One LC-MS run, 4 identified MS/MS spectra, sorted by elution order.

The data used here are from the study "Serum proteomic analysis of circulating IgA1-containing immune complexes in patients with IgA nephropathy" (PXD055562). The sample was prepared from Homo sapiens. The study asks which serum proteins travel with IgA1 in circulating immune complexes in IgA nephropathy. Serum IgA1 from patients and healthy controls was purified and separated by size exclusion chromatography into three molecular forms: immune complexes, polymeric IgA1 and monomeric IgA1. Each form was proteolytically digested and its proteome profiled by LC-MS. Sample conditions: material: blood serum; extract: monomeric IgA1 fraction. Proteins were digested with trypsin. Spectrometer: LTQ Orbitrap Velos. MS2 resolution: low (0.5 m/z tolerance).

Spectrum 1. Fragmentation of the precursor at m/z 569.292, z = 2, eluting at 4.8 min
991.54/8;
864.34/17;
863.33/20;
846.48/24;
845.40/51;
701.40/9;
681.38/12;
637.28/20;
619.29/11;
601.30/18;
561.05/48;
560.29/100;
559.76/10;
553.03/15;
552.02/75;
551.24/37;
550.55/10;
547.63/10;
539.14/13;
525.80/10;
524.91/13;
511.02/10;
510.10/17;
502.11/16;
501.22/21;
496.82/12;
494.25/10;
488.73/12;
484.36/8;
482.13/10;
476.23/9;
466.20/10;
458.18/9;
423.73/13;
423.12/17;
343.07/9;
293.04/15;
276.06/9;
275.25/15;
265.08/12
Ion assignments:
  560.29 p-H2O++
  845.40 y(8)
  846.48 y(8) 13C
  501.22 y(4)
  863.33 b(8)
  637.28 b(6)
  293.04 b(2)
  275.25 y(2)
  265.08 a(2)
  619.29 b(6)-H2O
  701.40 y(6)
  991.54 b(9)
First choice: YEGSTVPEKK
Confidence in the match: 0.98
Molecular formula: C50H80N12O18
Cleavages seen: 5 of 9
From protein: Haptoglobin (HP, P00738)
Cleavage: one end was not made by the enzyme
Order not shown by the fragments: Y1-E2, G3-S4, T5-V6, P7-E8

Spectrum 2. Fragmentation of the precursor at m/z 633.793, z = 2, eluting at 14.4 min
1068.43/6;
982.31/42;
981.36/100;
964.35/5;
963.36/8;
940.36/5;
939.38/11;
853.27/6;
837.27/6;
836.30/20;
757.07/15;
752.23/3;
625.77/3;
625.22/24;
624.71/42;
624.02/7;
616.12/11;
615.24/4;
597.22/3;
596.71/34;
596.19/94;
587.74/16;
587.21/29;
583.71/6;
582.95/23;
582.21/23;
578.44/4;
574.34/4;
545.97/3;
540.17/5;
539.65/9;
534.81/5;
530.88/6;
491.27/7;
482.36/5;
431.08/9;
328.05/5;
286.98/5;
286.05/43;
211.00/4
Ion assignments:
  981.36 b(9)
  596.19 b(11)++
  286.05 y(3)
  982.31 b(9) 13C
  624.71 p-H2O++
  587.21 a(6) or b(11)-H2O++
  836.30 y(8)
  939.38 y(9)
  431.08 b(4)
  539.65 b(10)++
  963.36 b(9)-H2O
  837.27 y(8) 13C
  1068.43 y(10)
  853.27 b(8)
  940.36 y(9) 13C
  534.81 y(10)++
  328.05 b(3)
  615.24 b(6)
  574.34 y(11)-H2O++
  752.23 b(7)
First choice: TPECPSHTQPLG
Confidence in the match: 0.99
Molecular formula: C53H83N15O19S
Cleavages seen: 9 of 11
Cleavage: one end was not made by the enzyme
Order not shown by the fragments: T1-P2, P5-S6

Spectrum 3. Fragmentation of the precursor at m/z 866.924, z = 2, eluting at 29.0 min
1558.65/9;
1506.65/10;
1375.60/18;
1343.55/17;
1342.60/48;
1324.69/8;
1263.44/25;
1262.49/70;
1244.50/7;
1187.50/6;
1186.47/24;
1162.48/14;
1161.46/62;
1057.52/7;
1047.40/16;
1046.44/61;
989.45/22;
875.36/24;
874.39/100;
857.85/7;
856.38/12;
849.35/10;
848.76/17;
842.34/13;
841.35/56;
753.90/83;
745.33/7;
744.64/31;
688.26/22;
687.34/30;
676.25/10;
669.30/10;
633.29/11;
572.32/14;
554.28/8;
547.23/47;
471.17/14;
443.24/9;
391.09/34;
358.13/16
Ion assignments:
  874.39 y(8)
  753.90 y(14)++
  1262.49 y(12)
  1161.46 y(11)
  1046.44 y(10)
  841.35 b(8)-H2O
  1342.60 b(13)
  547.23 y(5)
  391.09 y(3)
  687.34 b(6)
  1263.44 y(12) 13C
  875.36 y(8) 13C
  1186.47 b(11)
  989.45 y(9)
  1375.60 y(13)
  1343.55 b(13) 13C
  1047.40 y(10) 13C
  358.13 b(3)
  572.32 b(5)
  471.17 b(4)
  1162.48 y(11) 13C
  842.34 b(8)-H2O 13C
  856.38 y(8)-H2O
  676.25 y(6)
  669.30 b(6)-H2O
  1506.65 y(14)
  1558.65 b(15)
  443.24 a(4)
  554.28 b(5)-H2O
  1324.69 b(13)-H2O
  1057.52 b(10)
  857.85 p-H2O++
  1244.50 y(12)-H2O
  1187.50 b(11) 13C
First choice: LIMLTDGDPTEGVTDR
Confidence in the match: 0.99
Molecular formula: C72H121N19O28S
Cleavages seen: 11 of 15
From protein: Inter-alpha-trypsin inhibitor heavy chain H1 (ITIH1, P19827)
Cleavage: one end was not made by the enzyme
Order not shown by the fragments: P9-T10, G12-V13, T14-D15

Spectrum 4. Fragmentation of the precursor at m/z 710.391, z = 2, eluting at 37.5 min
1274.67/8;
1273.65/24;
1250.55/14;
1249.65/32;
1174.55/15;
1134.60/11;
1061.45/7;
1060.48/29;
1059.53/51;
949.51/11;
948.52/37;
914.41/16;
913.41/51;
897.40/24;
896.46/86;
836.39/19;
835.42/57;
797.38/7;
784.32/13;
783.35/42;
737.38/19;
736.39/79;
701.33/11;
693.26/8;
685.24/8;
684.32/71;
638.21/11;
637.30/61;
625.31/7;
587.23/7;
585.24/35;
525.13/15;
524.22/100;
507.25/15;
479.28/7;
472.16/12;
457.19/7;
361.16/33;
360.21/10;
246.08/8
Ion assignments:
  524.22 y(4)
  896.46 b(9)
  736.39 y(6)
  684.32 b(7)
  637.30 y(5)
  835.42 y(7)
  1059.53 b(10)
  783.35 b(8)
  948.52 y(8)
  585.24 b(6)
  361.16 y(3)
  1249.65 y(11)
  1060.48 b(10) 13C
  897.40 b(9) 13C
  1273.65 b(12)
  737.38 y(6) 13C
  836.39 y(7) 13C
  1174.55 b(11)
  507.25 y(4)-NH3
  525.13 y(4) 13C
  1250.55 y(11) 13C
  784.32 b(8) 13C
  472.16 b(5)
  1134.60 y(10)
  701.33 p-H2O++
  949.51 y(8) 13C
  638.21 y(5) 13C
  1274.67 b(12) 13C
  246.08 y(2)
  685.24 b(7) 13C
  625.31 y(11)++
First choice: AVDGELVVLYDVK
Confidence in the match: 0.99
Molecular formula: C65H106N14O21
Cleavages seen: 10 of 12
From protein: Inter-alpha-trypsin inhibitor heavy chain H2 (ITIH2, P19823)
Cleavage: one end was not made by the enzyme
Order not shown by the fragments: A1-V2, G4-E5